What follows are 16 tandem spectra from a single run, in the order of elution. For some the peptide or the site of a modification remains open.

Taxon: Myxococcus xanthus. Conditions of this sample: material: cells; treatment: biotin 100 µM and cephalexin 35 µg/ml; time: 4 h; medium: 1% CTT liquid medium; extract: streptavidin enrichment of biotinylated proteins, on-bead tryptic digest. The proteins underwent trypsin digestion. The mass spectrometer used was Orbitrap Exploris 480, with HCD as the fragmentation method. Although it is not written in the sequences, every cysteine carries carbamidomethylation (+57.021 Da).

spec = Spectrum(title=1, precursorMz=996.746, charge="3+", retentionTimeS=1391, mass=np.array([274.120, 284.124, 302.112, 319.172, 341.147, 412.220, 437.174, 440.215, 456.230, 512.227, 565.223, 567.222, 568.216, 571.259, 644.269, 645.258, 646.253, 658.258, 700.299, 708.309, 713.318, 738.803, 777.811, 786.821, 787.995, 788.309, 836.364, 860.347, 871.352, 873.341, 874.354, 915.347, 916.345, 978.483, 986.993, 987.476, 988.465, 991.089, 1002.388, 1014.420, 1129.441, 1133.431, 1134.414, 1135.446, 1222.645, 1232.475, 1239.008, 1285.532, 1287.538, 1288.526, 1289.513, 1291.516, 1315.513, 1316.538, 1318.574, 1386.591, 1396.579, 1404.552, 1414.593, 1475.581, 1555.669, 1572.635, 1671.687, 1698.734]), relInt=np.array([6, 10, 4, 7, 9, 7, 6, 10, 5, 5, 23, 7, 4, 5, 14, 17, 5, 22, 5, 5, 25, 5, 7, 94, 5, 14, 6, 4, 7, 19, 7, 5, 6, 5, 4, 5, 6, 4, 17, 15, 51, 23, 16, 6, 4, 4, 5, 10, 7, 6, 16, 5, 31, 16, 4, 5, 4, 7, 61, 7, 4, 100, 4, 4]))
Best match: ICTHGDCAVDWVPADGVMECPCHGSR as its M+2 isotope (confident)
Intensity explained: 78%; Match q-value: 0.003
Labelled peaks: {"b2": 274.12, "PAD internal": 284.12, "DW internal": 302.11, "y3": 319.17, "PADG internal": 341.15, "y7²⁺": 437.17, "PADGV internal": 440.22, "y4": 456.23, "b4": 512.23, "b10²⁺": 565.22, "y9²⁺": 567.22, "PADGVM internal": 571.26, "y11²⁺": 645.26, "b11²⁺": 658.26, "y6": 713.32, "y14-H2O²⁺": 777.81, "y14²⁺": 786.82, "y15²⁺": 836.36, "y23³⁺": 871.35, "y7": 873.34, "b8": 915.35, "b8 isotope": 916.35, "y8": 1002.39, "b9": 1014.42, "b10": 1129.44, "y9": 1133.43, "y10": 1232.48, "y11": 1289.51, "b11": 1315.51, "a12": 1386.59, "b12-H2O": 1396.58, "y12": 1404.55, "b12": 1414.59, "y13": 1475.58, "y14": 1572.64, "y15": 1671.69}

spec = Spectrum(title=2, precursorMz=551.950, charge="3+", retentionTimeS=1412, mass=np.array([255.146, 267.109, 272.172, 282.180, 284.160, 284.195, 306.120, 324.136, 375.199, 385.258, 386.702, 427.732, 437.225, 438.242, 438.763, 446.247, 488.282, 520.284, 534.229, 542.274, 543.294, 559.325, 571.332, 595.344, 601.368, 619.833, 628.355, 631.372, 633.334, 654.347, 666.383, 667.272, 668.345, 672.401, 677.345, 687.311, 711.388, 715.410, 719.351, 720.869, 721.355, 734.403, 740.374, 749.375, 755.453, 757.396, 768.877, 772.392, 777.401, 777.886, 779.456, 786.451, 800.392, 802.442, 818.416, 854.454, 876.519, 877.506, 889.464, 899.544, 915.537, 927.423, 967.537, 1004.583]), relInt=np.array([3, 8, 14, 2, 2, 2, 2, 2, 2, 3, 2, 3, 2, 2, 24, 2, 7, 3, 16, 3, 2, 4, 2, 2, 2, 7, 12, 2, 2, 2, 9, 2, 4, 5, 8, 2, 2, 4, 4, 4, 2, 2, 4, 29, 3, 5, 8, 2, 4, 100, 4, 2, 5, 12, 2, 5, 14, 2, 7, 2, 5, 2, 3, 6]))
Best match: VGGSN(deam)RDLPEGWIPR (confident)
Intensity explained: 53%; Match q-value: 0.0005; Protein's organism: Myxococcus xanthus
Labelled peaks: {"y2-NH3": 255.15, "y2": 272.17, "y3": 385.26, "y7²⁺": 427.73, "y4": 571.33, "y10²⁺": 619.83, "y5": 628.36, "y11-H2O²⁺": 668.35, "y11²⁺": 677.35, "b7": 687.31, "y12²⁺": 720.87, "b14²⁺": 740.37, "y13²⁺": 749.38, "y6": 757.40, "y14-H2O²⁺": 768.88, "a8": 772.39, "y14²⁺": 777.89, "b8": 800.39, "y7": 854.45, "y8": 967.54}

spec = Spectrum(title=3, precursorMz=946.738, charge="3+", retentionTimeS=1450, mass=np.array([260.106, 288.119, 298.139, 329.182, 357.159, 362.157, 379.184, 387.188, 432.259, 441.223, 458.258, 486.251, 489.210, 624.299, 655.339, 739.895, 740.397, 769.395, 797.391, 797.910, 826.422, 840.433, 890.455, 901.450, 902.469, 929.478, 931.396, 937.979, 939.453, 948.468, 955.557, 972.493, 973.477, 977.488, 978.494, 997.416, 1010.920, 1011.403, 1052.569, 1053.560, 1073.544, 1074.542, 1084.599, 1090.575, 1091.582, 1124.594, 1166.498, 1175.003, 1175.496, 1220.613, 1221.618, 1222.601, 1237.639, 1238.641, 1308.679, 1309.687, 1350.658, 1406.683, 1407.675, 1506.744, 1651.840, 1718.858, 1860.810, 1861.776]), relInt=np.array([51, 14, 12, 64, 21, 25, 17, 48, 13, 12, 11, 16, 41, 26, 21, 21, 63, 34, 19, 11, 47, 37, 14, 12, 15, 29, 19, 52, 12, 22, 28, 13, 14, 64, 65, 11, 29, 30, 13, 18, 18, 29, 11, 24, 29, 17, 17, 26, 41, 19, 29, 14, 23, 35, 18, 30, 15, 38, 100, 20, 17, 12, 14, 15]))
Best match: MVMQPVMCVHCEKAPCEYVCPVN (likely)
Labelled peaks: {"y3": 329.18, "b3": 362.16, "y4": 489.21, "y15²⁺": 931.40, "y16²⁺": 1011.40, "b19-H2O²⁺": 1166.50, "y19²⁺": 1175.00, "b19²⁺": 1175.50, "y15": 1861.78}

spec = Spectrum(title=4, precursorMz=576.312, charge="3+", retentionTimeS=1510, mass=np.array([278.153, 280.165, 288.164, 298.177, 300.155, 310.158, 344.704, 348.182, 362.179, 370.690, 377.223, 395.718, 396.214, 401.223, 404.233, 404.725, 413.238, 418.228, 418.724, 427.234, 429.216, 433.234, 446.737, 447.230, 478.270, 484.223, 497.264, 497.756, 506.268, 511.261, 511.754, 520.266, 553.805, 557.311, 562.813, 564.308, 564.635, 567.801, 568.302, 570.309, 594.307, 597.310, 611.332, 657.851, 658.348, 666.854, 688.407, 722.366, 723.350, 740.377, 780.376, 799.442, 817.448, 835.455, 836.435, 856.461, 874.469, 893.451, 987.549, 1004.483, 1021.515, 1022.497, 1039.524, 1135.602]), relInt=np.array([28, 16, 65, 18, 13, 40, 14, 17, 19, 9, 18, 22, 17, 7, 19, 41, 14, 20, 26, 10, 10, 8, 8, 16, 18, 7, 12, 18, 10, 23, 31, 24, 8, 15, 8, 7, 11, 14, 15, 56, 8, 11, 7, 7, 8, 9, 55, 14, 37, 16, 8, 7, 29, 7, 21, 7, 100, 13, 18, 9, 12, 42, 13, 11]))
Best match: QKK(bio)ELGELPTVMK (possible) or QK(bio)KELGELPTVMK (unlikely)
The site of the modification is ambiguous.
Protein's organism: Myxococcus xanthus
Labelled peaks for the first candidate: {"y2": 278.15, "PTV-H2O internal": 280.17, "y5²⁺": 288.16, "PTV internal": 298.18, "ELG internal": 300.16, "y6²⁺": 344.70, "b4-NH3²⁺": 362.18, "b4²⁺": 370.69, "y3": 377.22, "LGEL internal": 413.24, "b5-H2O²⁺": 418.23, "b5-NH3²⁺": 418.72, "b5²⁺": 427.23, "PTVM internal": 429.22, "b6-H2O²⁺": 446.74, "b6-NH3²⁺": 447.23, "y4": 478.27, "K(bio)E internal": 484.22, "b7-H2O²⁺": 511.26, "b7-NH3²⁺": 511.75, "b7²⁺": 520.27, "y5-H2O": 557.31, "b8-H2O²⁺": 567.80, "b8-H2O²⁺ isotope": 568.30, "p-H2O³⁺": 570.31, "b3-NH3": 594.31, "K(bio)EL internal": 597.31, "b3": 611.33, "b10-H2O²⁺": 666.85, "y6": 688.41, "b4-H2O": 722.37, "b4-NH3": 723.35, "b4": 740.38, "y7-H2O": 799.44, "y7": 817.45, "b5-H2O": 835.46, "b5-NH3": 836.44, "y8-H2O": 856.46, "y8": 874.47, "b6-NH3": 893.45, "y9": 987.55, "b7-H2O": 1021.52, "b7-NH3": 1022.50, "b7": 1039.52}

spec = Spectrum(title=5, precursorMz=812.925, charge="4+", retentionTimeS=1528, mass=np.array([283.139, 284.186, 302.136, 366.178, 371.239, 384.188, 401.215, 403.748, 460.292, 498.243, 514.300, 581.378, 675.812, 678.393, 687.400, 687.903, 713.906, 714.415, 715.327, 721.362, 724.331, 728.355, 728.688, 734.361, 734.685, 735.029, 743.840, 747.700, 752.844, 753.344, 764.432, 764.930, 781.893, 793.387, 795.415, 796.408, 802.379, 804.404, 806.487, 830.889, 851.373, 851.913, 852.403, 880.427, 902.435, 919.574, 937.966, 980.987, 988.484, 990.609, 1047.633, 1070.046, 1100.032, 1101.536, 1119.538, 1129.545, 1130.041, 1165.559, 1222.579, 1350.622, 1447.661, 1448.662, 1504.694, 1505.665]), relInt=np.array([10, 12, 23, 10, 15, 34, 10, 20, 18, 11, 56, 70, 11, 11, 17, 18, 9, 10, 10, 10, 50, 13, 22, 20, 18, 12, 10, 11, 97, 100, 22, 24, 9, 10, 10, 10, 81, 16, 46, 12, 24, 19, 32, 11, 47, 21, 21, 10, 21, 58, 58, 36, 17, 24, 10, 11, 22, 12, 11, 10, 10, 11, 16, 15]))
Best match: RLTPLPQLAGPQTATVVGPAGEEIHTDEHGR as its M+1 isotope (likely) or RLTPLPQLAGPQ(deam)TATVVGPAGEEIHTDEHGR (unlikely)
Either deamidation, or the instrument picked a heavier isotope.
Labelled peaks for the first candidate: {"GPQ internal": 283.14, "b3": 371.24, "GPQT internal": 384.19, "b7²⁺": 403.75, "b8²⁺": 460.29, "y4": 498.24, "b5": 581.38, "y12²⁺": 675.81, "b13-H2O²⁺": 678.39, "b13²⁺": 687.40, "b13²⁺ isotope": 687.90, "b14-H2O²⁺": 713.91, "b14-NH3²⁺": 714.42, "y13-H2O²⁺": 715.33, "y13²⁺": 724.33, "y21³⁺": 734.36, "y14-H2O²⁺": 743.84, "y14²⁺": 752.84, "y14²⁺ isotope": 753.34, "b15-H2O²⁺": 764.43, "b15-NH3²⁺": 764.93, "y15²⁺": 802.38, "b7": 806.49, "y7": 851.37, "y16²⁺": 851.91, "y17²⁺": 902.44, "b8": 919.57, "y18²⁺": 937.97, "y19²⁺": 988.48, "b9": 990.61, "b10": 1047.63, "y22²⁺": 1129.55, "y22²⁺ isotope": 1130.04, "y12": 1350.62, "y13": 1447.66, "y13 isotope": 1448.66, "y14": 1504.69}

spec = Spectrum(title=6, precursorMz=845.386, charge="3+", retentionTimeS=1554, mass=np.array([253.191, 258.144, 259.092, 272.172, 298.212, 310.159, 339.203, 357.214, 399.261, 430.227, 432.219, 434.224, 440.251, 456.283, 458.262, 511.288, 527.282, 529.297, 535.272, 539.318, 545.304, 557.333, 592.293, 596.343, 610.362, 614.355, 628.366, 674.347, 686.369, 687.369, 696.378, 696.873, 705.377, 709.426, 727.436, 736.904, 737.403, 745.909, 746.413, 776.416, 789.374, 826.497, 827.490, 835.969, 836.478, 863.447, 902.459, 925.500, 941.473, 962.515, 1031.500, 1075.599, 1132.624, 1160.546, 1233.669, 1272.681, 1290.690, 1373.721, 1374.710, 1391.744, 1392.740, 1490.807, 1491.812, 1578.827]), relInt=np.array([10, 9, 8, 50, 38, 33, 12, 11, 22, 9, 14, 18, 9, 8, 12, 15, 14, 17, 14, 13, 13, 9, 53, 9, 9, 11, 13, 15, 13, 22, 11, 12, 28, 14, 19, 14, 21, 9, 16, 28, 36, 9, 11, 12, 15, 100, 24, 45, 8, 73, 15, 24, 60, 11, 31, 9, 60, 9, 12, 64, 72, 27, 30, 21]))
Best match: IKEELGEMGEEEEELDELQER (probable)
Intensity explained: 9%; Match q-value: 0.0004; Cleavage: one end was not made by the enzyme
Labelled peaks: {"y3": 432.22, "y4": 545.30, "y5": 674.35, "y6": 789.37, "y7": 902.46, "y8": 1031.50, "y9": 1160.55}

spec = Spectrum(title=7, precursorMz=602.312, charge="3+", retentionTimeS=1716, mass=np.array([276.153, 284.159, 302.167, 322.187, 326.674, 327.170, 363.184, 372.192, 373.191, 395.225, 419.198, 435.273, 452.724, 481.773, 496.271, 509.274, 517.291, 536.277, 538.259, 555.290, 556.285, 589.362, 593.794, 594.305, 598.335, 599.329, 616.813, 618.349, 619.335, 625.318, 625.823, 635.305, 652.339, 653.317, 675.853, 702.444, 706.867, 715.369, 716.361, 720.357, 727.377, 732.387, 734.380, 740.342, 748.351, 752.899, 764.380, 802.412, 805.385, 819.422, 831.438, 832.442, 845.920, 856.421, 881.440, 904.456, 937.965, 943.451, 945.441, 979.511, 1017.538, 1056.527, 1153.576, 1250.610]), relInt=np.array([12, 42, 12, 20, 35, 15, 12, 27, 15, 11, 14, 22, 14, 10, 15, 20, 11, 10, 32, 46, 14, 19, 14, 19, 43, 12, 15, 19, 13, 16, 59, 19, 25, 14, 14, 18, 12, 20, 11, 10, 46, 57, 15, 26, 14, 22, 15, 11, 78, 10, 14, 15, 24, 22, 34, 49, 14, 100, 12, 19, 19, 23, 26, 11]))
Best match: LNAQGAPPLSEEYLFR (confident)
Intensity explained: 35%; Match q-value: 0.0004; Cleavage: one end was not made by the enzyme
Labelled peaks: {"y2": 322.19, "y3": 435.27, "b6-NH3": 538.26, "b6": 555.29, "y4": 598.34, "y10-H2O²⁺": 616.81, "y10²⁺": 625.82, "b7-NH3": 635.31, "b7": 652.34, "PPLSEE internal": 653.32, "y5": 727.38, "y6": 856.42, "y7": 943.45, "y8": 1056.53, "y9": 1153.58}

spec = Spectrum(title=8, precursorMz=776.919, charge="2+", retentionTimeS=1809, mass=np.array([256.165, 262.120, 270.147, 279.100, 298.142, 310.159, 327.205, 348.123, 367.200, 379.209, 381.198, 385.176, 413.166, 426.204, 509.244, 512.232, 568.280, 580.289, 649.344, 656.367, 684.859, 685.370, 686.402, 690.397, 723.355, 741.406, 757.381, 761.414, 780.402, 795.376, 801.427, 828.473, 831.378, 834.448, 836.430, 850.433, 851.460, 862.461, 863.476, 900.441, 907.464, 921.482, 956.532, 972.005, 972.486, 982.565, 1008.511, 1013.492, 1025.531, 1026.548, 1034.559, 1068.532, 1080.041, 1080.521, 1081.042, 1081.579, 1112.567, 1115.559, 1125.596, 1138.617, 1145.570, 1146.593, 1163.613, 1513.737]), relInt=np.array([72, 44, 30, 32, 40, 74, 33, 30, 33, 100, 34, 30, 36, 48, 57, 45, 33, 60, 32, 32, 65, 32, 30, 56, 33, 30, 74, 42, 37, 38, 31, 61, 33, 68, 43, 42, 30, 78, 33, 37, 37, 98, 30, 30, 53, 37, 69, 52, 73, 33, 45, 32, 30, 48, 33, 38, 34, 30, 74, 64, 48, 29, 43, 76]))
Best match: ALADK(bio)AAAFAHLK (unlikely)
Labelled peaks: {"b3": 256.17, "y10²⁺": 649.34, "y11²⁺": 684.86, "y6": 686.40, "y12²⁺": 741.41, "y8": 828.47, "b9-NH3": 1068.53}

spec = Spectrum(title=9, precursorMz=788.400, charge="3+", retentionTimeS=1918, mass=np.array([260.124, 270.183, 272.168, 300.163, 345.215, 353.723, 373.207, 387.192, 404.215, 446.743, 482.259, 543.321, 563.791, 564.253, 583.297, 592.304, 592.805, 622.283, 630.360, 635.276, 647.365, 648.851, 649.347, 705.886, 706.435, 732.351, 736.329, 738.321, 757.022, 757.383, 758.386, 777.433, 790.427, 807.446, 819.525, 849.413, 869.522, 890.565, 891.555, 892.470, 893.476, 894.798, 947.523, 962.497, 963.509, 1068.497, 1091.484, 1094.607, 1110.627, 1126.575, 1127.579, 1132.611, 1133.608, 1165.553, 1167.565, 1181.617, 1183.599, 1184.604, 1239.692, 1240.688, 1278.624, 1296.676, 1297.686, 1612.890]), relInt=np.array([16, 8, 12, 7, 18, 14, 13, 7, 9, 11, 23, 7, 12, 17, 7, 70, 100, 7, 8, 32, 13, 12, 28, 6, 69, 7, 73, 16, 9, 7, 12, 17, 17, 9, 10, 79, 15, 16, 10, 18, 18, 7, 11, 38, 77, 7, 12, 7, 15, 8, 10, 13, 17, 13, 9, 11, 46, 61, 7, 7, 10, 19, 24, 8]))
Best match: unknown

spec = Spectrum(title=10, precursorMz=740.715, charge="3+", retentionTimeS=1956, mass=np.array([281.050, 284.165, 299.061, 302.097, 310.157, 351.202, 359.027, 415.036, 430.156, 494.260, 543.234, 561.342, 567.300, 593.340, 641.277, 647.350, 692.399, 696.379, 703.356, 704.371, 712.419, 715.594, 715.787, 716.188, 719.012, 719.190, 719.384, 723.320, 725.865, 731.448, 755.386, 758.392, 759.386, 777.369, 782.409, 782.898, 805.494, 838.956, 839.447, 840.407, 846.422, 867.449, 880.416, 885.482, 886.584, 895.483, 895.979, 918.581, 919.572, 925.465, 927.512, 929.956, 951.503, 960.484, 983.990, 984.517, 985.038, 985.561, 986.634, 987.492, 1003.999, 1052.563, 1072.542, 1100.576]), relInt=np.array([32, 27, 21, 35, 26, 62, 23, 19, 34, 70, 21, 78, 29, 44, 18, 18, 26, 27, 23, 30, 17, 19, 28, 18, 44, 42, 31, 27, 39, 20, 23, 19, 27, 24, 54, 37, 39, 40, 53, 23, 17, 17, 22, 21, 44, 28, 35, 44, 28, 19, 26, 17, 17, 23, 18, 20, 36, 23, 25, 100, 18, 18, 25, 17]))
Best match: DDAQLLISDNAHVIFPWHK as its M+1 isotope (likely)
Labelled peaks: {"b3": 302.10, "b4": 430.16, "b5": 543.23, "y4": 567.30, "y12²⁺": 725.87, "y13²⁺": 782.41, "y14²⁺": 838.96, "y15²⁺": 895.48, "y15²⁺ isotope": 895.98, "y18²⁺": 1052.56}

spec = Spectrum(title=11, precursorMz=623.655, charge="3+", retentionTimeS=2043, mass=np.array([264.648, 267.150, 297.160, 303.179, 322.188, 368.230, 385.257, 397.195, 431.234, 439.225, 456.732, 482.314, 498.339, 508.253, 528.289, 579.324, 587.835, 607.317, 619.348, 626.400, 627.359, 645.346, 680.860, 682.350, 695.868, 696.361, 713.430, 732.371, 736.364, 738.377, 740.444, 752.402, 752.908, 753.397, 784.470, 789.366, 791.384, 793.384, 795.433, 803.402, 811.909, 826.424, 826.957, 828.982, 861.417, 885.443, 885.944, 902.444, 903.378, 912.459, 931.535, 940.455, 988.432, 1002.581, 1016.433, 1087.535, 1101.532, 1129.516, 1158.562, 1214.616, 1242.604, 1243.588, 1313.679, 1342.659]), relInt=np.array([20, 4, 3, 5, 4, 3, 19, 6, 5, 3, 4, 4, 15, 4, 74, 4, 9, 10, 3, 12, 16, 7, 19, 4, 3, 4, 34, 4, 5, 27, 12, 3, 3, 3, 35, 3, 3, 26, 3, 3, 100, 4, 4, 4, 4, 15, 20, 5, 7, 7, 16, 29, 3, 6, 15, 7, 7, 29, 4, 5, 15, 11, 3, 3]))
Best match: VFFDADGELLIVPQAGR with a sodium ion in place of a proton (+21.982 Da); the site is not settled (probable)
Protein's organism: Myxococcus xanthus
Labelled peaks: {"y5²⁺": 264.65, "y3": 303.18, "y4": 431.23, "y5": 528.29, "y11-NH3²⁺": 579.32, "y11²⁺": 587.84, "y6": 627.36, "y12²⁺": 645.35, "y13²⁺": 680.86, "y14²⁺": 738.38, "y7": 740.44, "y15-NH3²⁺": 803.40, "y15²⁺": 811.91, "y16²⁺": 885.44, "y16²⁺ isotope": 885.94, "a9": 988.43, "b9": 1016.43, "b10": 1129.52, "b11": 1242.60}

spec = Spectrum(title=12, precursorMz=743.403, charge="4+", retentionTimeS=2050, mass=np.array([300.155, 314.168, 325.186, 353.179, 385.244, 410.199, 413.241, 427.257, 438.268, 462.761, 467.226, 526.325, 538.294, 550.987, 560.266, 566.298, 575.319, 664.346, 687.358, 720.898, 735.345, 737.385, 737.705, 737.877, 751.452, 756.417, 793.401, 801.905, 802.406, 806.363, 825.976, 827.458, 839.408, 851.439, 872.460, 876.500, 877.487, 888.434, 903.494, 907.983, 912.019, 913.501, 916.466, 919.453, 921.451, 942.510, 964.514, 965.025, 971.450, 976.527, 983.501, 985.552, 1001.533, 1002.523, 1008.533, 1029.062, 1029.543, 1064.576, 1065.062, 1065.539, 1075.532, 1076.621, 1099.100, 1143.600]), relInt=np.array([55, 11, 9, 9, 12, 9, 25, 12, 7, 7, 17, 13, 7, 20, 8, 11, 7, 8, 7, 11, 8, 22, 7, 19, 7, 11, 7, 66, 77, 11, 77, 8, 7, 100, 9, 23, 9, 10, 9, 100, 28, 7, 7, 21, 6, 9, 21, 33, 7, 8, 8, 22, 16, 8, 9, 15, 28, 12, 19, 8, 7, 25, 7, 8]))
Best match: TISSLGQSGGLFATPIINHPEVGILGVHR (probable)
Intensity explained: 23%; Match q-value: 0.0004; Cleavage: one end was not made by the enzyme
Labelled peaks: {"PIIN internal": 438.27, "y15³⁺": 550.99, "b7": 687.36, "y13²⁺": 720.90, "y7": 751.45, "y15²⁺": 825.98, "y16²⁺": 876.50, "b10": 888.43, "y17-NH3²⁺": 903.49, "y17²⁺": 912.02, "b11-H2O": 983.50, "y18²⁺": 985.55, "b11": 1001.53, "y10": 1076.62, "y21²⁺": 1099.10}

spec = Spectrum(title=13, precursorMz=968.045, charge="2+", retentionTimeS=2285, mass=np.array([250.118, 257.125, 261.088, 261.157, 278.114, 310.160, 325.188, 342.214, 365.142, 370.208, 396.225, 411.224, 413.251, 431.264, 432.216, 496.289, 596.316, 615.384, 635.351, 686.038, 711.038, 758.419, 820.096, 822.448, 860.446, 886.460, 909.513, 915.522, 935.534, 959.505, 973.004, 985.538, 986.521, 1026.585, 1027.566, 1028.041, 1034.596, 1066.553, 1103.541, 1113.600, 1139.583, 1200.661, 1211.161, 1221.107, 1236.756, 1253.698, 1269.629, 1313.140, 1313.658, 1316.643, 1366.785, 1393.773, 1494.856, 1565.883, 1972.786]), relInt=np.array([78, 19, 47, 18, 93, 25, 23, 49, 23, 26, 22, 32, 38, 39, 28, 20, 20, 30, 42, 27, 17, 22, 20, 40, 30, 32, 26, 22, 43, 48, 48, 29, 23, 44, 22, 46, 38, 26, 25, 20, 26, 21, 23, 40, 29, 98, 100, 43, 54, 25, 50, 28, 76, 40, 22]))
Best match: AAGGLAGALGGIGK(bio)ALGGIGK (unlikely) or AAGGIAGALGGIGK(bio)ALGGIGK (unlikely)
The I/L forms fit the peaks equally well.
Labelled peaks for the first candidate: {"b4": 257.13, "a5": 342.21, "b5": 370.21, "y5": 431.26, "y7": 615.38, "b12": 909.51, "y9": 1026.59, "y12": 1253.70, "y13": 1366.79, "y15": 1494.86, "y16": 1565.88}

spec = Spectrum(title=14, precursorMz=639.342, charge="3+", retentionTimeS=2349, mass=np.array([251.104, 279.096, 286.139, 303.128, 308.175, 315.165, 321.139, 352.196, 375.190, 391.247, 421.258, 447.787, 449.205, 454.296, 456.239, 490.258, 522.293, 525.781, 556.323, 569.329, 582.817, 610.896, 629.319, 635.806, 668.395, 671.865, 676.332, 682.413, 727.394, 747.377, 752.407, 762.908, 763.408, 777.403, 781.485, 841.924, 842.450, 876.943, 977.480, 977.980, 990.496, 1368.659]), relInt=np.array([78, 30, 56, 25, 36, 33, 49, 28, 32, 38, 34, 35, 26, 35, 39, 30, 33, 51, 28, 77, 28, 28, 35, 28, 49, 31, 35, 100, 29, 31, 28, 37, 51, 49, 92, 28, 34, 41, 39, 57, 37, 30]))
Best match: VLDGAILVLCSVAGVQSQS (probable)
Intensity explained: 31%; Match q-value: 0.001; Protein's organism: Myxococcus xanthus; Cleavage: one end was not made by the enzyme
Labelled peaks: {"LDG internal": 286.14, "y3-H2O": 303.13, "VQS internal": 315.17, "y3": 321.14, "y4": 449.21, "b5": 456.24, "b6": 569.33, "y7": 676.33, "b7": 682.41, "b8": 781.49}

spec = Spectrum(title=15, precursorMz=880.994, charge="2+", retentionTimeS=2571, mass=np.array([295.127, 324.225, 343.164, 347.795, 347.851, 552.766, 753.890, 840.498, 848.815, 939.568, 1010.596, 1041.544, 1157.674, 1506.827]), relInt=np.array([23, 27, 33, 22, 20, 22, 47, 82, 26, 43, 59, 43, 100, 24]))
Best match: QDVFLFAVPDVAAVLR as its M+1 isotope (probable)
Intensity explained: 56%; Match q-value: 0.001
Labelled peaks: {"b3": 343.16, "y8": 840.50, "y9": 939.57, "y10": 1010.60, "y11": 1157.67}

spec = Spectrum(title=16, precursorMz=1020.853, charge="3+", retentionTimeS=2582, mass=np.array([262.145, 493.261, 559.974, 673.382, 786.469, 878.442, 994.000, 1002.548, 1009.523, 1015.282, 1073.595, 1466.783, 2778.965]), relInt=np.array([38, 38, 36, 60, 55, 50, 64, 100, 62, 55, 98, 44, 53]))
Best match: ANTENLERLPPEDLYMVASELGAAIVDK as its M+2 isotope (probable)
Intensity explained: 72%; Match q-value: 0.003
Labelled peaks: {"y2": 262.15, "y10-NH3²⁺": 493.26, "y7": 673.38, "y8": 786.47, "b15²⁺": 878.44, "y10": 1002.55, "y19²⁺": 1009.52, "y11": 1073.60, "y14": 1466.78}